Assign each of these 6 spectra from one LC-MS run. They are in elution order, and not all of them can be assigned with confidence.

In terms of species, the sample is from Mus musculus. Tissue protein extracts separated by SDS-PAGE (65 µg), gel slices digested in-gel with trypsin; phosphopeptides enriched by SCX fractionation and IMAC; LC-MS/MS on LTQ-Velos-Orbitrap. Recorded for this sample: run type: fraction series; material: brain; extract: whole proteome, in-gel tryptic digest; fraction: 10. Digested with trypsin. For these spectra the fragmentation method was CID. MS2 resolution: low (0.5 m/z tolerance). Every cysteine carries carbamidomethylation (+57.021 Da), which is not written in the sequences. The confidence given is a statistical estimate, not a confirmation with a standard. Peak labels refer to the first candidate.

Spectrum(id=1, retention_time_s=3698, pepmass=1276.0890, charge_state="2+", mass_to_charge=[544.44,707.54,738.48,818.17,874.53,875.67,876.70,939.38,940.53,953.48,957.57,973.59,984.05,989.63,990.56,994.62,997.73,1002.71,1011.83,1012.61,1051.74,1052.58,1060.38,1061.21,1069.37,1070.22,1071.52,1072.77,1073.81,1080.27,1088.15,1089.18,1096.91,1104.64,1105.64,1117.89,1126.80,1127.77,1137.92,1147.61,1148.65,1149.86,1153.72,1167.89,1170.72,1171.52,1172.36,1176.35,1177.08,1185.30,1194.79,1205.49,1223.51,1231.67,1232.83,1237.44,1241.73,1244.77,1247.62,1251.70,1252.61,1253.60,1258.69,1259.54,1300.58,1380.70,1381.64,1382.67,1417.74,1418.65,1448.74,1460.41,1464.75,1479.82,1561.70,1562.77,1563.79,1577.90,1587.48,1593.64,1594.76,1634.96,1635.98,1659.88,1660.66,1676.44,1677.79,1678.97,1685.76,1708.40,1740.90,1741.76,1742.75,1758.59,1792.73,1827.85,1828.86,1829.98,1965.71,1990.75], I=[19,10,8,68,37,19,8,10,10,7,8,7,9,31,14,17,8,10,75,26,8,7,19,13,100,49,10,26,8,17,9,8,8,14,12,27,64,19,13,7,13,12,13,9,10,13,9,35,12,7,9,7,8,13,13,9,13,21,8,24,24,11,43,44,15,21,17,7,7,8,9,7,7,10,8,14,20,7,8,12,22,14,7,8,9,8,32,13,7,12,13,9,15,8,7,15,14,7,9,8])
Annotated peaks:
| m/z | ion |
|---|---|
| 544.44 | y5 |
| 874.53 | y8 +SQD |
| 989.63 | y9 +D |
| 1104.64 | y10 +D |
| 1251.70 | y11 +F |
| 1380.70 | y12 +E |
| 1479.82 | y13 +V |
| 1594.76 | y14 +N[Deamidated] |
| 1828.86 | y16 +SF |
| 1011.83 | y18^2 +GH |
| 1069.37 | y19^2 +N[Deamidated] |
| 1126.80 | y20^2 +N |
| 1176.35 | y21^2 +V |
| 1232.83 | y22^2 +I |
| 957.57 | b9 |
| 1171.52 | b11 +N[Deamidated]V |
| 1300.58 | b12 +E |
| 1562.77 | b14 +FD |
| 1677.79 | b15 +D |
| 1577.90 | y14-17 |
| 1659.88 | b15-18 |
| 1660.66 | b15-17 |
| 875.67 | y8 13C |
| 990.56 | y9 13C |
| 1105.64 | y10 13C |
| 1172.36 | b11 13C |
| 1252.61 | y11 13C |
| 1381.64 | y12 13C |
| 1678.97 | b15 13C |
| 1829.98 | y16 13C |
Best candidate: SIVNN[Deamidated]GHSFN[Deamidated]VEFDDSQDNAVLK (prob. 85%) / SIVN[Deamidated]NGHSFN[Deamidated]VEFDDSQDNAVLK (prob. 10%)
Localization is not certain.
Error: +4.9 ppm
Backbone bonds with an ion: 14 of 22
Neutral mass: 2550.163 Da
Stretches of unproven order: G6-H7, S8-F9, S16-D18, N19-K23

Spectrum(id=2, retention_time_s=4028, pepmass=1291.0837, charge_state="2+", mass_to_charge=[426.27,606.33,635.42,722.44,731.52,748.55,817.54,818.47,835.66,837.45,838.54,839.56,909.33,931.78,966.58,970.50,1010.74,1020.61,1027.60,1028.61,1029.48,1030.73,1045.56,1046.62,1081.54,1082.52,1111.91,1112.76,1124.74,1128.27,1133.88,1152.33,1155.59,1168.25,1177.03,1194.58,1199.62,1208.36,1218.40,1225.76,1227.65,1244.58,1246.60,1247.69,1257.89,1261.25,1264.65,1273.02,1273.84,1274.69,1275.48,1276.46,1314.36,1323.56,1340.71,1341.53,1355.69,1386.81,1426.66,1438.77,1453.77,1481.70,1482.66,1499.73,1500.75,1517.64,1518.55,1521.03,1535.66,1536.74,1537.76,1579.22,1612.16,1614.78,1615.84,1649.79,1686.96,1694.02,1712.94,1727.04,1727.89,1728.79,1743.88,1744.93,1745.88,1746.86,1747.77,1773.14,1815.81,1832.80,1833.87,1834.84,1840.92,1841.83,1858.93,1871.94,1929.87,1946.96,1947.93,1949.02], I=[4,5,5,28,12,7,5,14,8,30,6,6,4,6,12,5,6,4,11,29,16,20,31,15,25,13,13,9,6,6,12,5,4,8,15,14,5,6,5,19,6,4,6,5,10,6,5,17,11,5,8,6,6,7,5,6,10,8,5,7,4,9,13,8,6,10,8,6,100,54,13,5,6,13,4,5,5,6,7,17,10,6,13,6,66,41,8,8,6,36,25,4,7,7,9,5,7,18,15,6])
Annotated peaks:
| m/z | ion |
|---|---|
| 635.42 | y5 |
| 722.44 | y6 +S |
| 837.45 | y7 +N[Deamidated] |
| 966.58 | y8 +E |
| 1081.54 | y9 +D |
| 1194.58 | y10 +I |
| 1323.56 | y11 +E |
| 1438.77 | y12 +D |
| 1535.66 | y13 +P |
| 1745.88 | y15 +PL |
| 1832.80 | y16 +S |
| 1946.96 | y17 +N |
| 1030.73 | y18^2 +L |
| 748.55 | b6 |
| 835.66 | b7 +S |
| 1045.56 | b9 +PL |
| 1386.81 | b12 +PDE |
| 1499.73 | b13 +I |
| 1614.78 | b14 +D |
| 1743.88 | b15 +E |
| 1858.93 | b16 +N[Deamidated] |
| 1517.64 | y13-18 |
| 1815.81 | y16-17 |
| 1929.87 | y17-17 |
| 731.52 | b6-17 |
| 817.54 | b7-18 |
| 818.47 | b7-17 |
| 1027.60 | b9-18 |
| 1028.61 | b9-17 |
| 1124.74 | b10-18 |
| 1481.70 | b13-18 |
| 1840.92 | b16-18 |
| 606.33 | a5 |
| 838.54 | y7 13C |
| 1029.48 | b9-17 13C |
| 1046.62 | b9 13C |
| 1082.52 | y9 13C |
| 1500.75 | b13 13C |
| 1518.55 | y13-18 13C |
| 1536.74 | y13 13C |
| 1615.84 | b14 13C |
| 1744.93 | b15 13C |
| 1746.86 | y15 13C |
| 1833.87 | y16 13C |
| 1947.93 | y17 13C |
Best candidate: LDEYLNSPLPDEIDEN[Deamidated]SMEDIK as its M+1 isotope (prob. 90%)
Backbone bonds with an ion: 13 of 21
Neutral mass: 2580.153 Da (M+1 peak)
Stretches of unproven order: L1-Y4, P8-L9, M18-K22

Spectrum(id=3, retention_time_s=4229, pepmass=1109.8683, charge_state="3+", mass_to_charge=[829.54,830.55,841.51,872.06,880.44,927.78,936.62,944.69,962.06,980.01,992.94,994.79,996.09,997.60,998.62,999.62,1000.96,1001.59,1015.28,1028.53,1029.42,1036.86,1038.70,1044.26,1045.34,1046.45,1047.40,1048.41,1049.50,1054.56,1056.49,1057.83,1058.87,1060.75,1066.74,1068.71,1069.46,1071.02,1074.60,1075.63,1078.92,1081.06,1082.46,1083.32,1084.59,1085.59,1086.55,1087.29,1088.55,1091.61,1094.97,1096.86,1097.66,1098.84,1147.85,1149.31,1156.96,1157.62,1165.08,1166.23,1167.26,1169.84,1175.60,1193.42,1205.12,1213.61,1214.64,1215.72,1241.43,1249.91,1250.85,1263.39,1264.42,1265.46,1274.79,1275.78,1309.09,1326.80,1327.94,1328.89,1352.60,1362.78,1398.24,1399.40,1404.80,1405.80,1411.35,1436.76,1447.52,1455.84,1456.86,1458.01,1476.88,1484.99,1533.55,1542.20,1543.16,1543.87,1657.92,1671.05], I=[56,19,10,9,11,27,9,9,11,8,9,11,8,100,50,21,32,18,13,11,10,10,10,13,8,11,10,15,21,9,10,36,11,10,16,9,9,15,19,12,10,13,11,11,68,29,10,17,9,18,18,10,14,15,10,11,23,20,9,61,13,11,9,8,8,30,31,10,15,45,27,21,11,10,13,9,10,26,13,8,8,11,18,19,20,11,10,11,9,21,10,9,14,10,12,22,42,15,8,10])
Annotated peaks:
| m/z | ion |
|---|---|
| 829.54 | y9 |
| 997.60 | y11 +PA |
| 1084.59 | y12 +S |
| 1213.61 | y13 +E |
| 1326.80 | y14 +L |
| 1455.84 | y15 +E |
| 962.06 | y20^2 |
| 1175.60 | b10 |
| 1001.59 | b18^2 |
| 1057.83 | b19^2 +L |
| 1166.23 | b21^2 +ES |
| 1214.64 | b22^2 +P |
| 1249.91 | b23^2 +A |
| 1362.78 | b26^2 +PGA |
| 1398.24 | b27^2 +A |
| 1543.16 | b30^2 +SSD |
| 830.55 | y9 13C |
| 998.62 | y11 13C |
| 1085.59 | y12 13C |
| 1327.94 | y14 13C |
| 1456.86 | y15 13C |
Best candidate: FGAYMQVHIQN[Deamidated]DGPVTIELESPAPGAASSDPK (prob. 60%) / FGAYMQ[Deamidated]VHIQNDGPVTIELESPAPGAASSDPK (prob. 15%) / FGAYMQVHIQ[Deamidated]NDGPVTIELESPAPGAASSDPK (prob. 5%) / something else (prob. 20%)
Localization is not certain.
Neutral mass: 3326.583 Da

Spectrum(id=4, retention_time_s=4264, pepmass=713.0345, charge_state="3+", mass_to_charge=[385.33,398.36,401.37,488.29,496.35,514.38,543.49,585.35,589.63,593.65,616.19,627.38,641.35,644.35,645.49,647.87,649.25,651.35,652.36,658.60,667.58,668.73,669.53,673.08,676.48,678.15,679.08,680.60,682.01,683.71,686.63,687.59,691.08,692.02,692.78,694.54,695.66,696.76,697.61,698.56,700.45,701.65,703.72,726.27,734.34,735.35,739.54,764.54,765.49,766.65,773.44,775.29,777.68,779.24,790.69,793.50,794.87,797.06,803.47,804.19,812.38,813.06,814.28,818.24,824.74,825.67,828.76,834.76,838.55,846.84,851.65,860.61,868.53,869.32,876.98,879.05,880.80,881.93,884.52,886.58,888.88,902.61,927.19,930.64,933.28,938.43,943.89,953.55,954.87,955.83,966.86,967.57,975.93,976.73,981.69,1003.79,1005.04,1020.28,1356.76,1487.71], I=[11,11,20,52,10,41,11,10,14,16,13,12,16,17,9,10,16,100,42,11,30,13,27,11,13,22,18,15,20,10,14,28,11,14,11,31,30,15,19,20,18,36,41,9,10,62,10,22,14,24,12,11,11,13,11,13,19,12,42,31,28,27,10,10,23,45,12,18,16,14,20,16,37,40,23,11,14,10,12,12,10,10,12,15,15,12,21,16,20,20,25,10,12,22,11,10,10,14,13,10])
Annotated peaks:
| m/z | ion |
|---|---|
| 401.37 | y3 +PER |
| 488.29 | y4 +S |
| 651.35 | y5 +Y |
| 764.54 | y6 +L |
| 851.65 | y7 +S |
| 678.15 | y12^2 |
| 735.35 | y13^2 +N[Deamidated] |
| 812.38 | y15^2 +PG |
| 876.98 | y16^2 +E |
| 385.33 | b4 |
| 514.38 | b5 +E |
| 930.64 | b9 |
| 593.65 | b12^2 +IAA |
| 687.59 | b14^2 +TS |
| 825.67 | b16^2 +LY |
| 869.32 | b17^2 +S |
| 496.35 | b5-18 |
| 652.36 | y5 13C |
| 765.49 | y6 13C |
Best candidate: VSVVEPGN[Deamidated]FIAATSLYSPER (prob. 90%)
Error: +3.6 ppm
Backbone bonds with an ion: 11 of 19
Neutral mass: 2136.082 Da
Stretches of unproven order: V1-V4, P6-G7, I10-A12, P18-R20

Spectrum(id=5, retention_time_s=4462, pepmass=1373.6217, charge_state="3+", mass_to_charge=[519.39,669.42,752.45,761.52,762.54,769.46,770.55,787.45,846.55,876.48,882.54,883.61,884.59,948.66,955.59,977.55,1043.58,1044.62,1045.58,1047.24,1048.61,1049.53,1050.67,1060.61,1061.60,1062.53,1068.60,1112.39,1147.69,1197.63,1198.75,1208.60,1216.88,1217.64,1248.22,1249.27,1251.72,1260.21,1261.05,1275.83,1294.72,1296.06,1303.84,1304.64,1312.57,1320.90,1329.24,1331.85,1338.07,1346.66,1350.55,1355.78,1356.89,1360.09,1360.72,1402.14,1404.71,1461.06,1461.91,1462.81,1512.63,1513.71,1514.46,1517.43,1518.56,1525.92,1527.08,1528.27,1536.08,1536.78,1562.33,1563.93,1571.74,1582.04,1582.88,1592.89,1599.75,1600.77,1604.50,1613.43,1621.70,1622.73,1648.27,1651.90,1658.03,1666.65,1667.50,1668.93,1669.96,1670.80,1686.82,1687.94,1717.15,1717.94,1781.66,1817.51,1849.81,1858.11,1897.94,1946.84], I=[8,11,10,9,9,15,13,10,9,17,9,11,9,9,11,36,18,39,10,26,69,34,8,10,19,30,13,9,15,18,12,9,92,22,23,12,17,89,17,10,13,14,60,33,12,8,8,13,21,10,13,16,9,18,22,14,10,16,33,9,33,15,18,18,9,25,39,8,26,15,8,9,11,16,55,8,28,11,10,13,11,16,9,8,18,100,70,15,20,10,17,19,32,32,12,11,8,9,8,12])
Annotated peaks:
| m/z | ion |
|---|---|
| 519.39 | y4 |
| 761.52 | y6 +IE |
| 876.48 | y7 +D |
| 977.55 | y8 +T |
| 1048.61 | y9 +A |
| 1147.69 | y10 +V |
| 1622.73 | y13 +CWQ[Deamidated] |
| 1216.88 | y20^2 |
| 1303.84 | y22^2 +SS |
| 1360.72 | y23^2 +L |
| 1461.91 | y25^2 +DS |
| 1582.88 | y27^2 +LE |
| 1666.65 | y29^2 +PA |
| 1717.15 | y30^2 +T |
| 1817.51 | y32^2 +AE |
| 787.45 | b7 |
| 955.59 | b9 +PA |
| 1068.60 | b10 +L |
| 1197.63 | b11 +E |
| 1312.57 | b12 +D |
| 1512.63 | b14 +SL |
| 1599.75 | b15 +S |
| 1686.82 | b16 +S |
| 1329.24 | b24^2 |
| 1858.11 | b33^2 |
| 769.46 | b7-18 |
| 1527.08 | b27-18^2 |
| 1613.43 | b29-18^2 |
| 1112.39 | y18^2 or b21-18^2 |
| 1571.74 | b28^2 or a15 |
| 1049.53 | y9 13C |
| 1198.75 | b11 13C |
| 1513.71 | b14 13C |
| 1600.77 | b15 13C |
| 1687.94 | b16 13C |
Best candidate: IEENAETPALEDSLSSPLESQQQCWQ[Deamidated]VATDIENTER (prob. 35%) / IEENAETPALEDSLSSPLESQQ[Deamidated]QCWQVATDIENTER (prob. 25%) / IEENAETPALEDSLSSPLESQ[Deamidated]QQCWQVATDIENTER (prob. 20%) / IEENAETPALEDSLSSPLESQQQ[Deamidated]CWQVATDIENTER (prob. 15%)
Localization is not certain.
Neutral mass: 4117.843 Da

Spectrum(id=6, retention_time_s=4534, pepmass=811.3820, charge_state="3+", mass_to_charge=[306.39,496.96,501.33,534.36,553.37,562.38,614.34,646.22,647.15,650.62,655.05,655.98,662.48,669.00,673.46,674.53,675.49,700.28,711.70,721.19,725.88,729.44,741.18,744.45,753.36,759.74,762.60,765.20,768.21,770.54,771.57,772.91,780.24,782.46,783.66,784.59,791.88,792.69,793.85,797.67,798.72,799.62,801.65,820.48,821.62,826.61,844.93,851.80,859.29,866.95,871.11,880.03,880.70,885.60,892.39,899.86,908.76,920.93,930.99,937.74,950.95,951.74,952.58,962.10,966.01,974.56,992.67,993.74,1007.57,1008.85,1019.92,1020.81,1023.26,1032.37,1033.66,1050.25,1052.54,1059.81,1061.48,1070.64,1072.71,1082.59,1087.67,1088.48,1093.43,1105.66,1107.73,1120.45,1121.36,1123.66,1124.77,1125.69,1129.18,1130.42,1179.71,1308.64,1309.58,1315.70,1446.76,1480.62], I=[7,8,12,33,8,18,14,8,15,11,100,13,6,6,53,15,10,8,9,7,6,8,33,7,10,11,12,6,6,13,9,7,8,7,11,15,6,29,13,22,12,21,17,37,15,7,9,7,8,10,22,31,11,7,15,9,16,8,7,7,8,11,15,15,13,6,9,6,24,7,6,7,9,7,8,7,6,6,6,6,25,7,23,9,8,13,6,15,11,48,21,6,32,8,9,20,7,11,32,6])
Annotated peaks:
| m/z | ion |
|---|---|
| 501.33 | y4 |
| 673.46 | y6 +GD |
| 820.48 | y7 +F |
| 951.74 | y8 +M |
| 1082.59 | y9 +M |
| 1308.64 | y11 +PE |
| 655.05 | y11^2 |
| 826.61 | b7 |
| 1123.66 | b10 +PSL |
| 562.38 | b10^2 |
| 1480.62 | b13 +PEM |
| 741.18 | b13^2 |
| 880.03 | b15^2 +MF |
| 908.76 | b16^2 +G |
| 966.01 | b17^2 +D |
| 1023.26 | b18^2 +N |
| 1072.71 | b19^2 +V |
| 1129.18 | b20^2 +L |
| 553.37 | b10-18^2 |
| 797.67 | b14-18^2 |
| 871.11 | b15-18^2 |
| 711.70 | y12^2 or y18^3 |
| 674.53 | y6 13C |
| 821.62 | y7 13C |
| 1124.77 | b10 13C |
| 1309.58 | y11 13C |
Best candidate: LADELHM[Oxidation]PSLPEMMFGDNVLR as its M+1 isotope (prob. 75%) / something else (prob. 25%)
Neutral mass: 2431.124 Da (M+1 peak)